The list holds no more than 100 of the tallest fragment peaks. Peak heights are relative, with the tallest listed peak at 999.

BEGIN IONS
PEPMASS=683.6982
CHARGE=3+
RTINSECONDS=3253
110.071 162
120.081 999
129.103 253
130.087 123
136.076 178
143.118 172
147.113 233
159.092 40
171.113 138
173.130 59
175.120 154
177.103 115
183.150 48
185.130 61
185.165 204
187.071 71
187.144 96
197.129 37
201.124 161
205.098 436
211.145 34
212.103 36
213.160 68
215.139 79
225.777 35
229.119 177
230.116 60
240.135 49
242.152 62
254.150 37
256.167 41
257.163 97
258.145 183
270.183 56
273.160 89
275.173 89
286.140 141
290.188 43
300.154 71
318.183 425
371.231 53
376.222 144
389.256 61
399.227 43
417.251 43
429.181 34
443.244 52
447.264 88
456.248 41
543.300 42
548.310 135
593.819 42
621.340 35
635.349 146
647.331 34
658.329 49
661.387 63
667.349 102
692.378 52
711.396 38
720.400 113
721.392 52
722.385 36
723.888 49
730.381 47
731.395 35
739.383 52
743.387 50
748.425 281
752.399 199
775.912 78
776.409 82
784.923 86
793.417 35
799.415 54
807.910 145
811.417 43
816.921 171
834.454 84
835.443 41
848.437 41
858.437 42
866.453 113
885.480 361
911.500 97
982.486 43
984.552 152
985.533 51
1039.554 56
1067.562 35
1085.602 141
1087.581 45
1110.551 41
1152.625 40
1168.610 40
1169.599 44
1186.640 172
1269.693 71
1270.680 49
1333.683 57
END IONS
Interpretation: FGIVEGLM(+15.99)TTVHSLTATQK
Match confidence: tentative
Other contenders: FGIVEGLM(+15.99)TTVHSITATQK - tentative
Leucine and isoleucine cannot be told apart here.
Peak labels for the first candidate: 120.081 [imm(F)], 205.098 [b2], 318.183 [b3], 885.480 [y8], 748.425 [y7], 129.103 [y1-H2O], 147.113 [y1], 185.165 [IV-CO internal], 752.399 [y14++], 258.145 [y2-NH3], 229.119 [VE internal], 143.118 [GI-CO internal], 1186.640 [y11], 816.921 [y15++], 110.071 [imm(H)], 201.124 [TV internal], 984.552 [y9], 635.349 [y12-CH4SO++], 807.910 [y15-H2O++], 376.222 [y3], 1085.602 [y10], 286.140 [VEG internal], 171.113 [GI internal], 548.310 [y5], 130.087 [y1-NH3], 177.103 [a2], 720.400 [y14-CH4SO++], 866.453 [y16++], 667.349 [y12++], 257.163 [y2-H2O], 187.144 [LT-CO internal], 275.173 [y2], 447.264 [y4], 784.923 [y15-CH4SO++], 834.454 [y16-CH4SO++], 215.139 [LT internal], 1269.693 [y12-CH4SO], 187.071 [EG internal], 300.154 [EGL internal], 213.160 [IV internal], 661.387 [y6], 389.256 [a4], 230.116 [TQ internal], 173.130 [TV-CO internal], 1333.683 [y12], 270.183 [GIV internal], 443.244 [y8++], 743.387 [y14-H2O++], 723.888 [y13++], 417.251 [b4], 290.188 [a3], 399.227 [GIVE internal], 593.819 [y11++], 543.300 [y10++], 197.129 [LT-H2O internal], 212.103 [TQ-H2O internal], 731.395 [y7-NH3]

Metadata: The proteins had been digested by trypsin. Fragmentation technique: HCD.